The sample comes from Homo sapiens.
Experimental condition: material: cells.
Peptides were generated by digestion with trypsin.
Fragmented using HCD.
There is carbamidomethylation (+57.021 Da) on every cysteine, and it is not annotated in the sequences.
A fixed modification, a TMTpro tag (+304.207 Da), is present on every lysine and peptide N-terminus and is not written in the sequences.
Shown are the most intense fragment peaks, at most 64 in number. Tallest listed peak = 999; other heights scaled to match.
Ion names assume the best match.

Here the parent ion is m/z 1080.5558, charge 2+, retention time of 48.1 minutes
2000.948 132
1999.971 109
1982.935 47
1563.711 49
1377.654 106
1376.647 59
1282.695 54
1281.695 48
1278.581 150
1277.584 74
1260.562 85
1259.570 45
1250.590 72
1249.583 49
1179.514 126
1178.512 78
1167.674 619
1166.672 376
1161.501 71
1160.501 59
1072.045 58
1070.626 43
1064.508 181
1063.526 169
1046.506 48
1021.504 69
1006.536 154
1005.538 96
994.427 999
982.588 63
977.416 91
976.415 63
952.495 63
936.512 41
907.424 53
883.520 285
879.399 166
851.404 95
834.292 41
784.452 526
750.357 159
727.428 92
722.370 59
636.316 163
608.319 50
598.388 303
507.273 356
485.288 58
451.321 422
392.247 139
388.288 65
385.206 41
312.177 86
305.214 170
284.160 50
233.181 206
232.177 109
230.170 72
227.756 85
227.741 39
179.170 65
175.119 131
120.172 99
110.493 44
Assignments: 451.321 is y1 +K; 598.388 is y2 +F; 727.428 is y3 +E; 784.452 is y4 +G; 883.520 is y5 +V; 982.588 is y6 +V; 1166.672 is y8 +PS; 1281.695 is y9 +D; 392.247 is b1 +S; 507.273 is b2 +D; 636.316 is b3 +E; 750.357 is b4 +N; 879.399 is b5 +E; 994.427 is b6 +D; 1178.512 is b8 +PS; 1277.584 is b9 +V; 1376.647 is b10 +V; 976.415 is b6-H2O; 1160.501 is b8-H2O; 1259.570 is b9-H2O; 1260.562 is b9-NH3; 608.319 is a3; 851.404 is a5; 1249.583 is a9; 1072.045 is parent-NH3 2+; 284.160 is internal PSV; 385.206 is internal VVGE; 305.214 is intact tag; 1161.501 is b8-H2O isotope; 1250.590 is a9 isotope; 1282.695 is y9 isotope
First choice: SDENEDPSVVGEFK
Confidence: 99%
PTMs: only the fixed ones | Precursor mass error: +4.2 ppm | Share of listed intensity explained: 60% | Bond coverage: 12 of 13 | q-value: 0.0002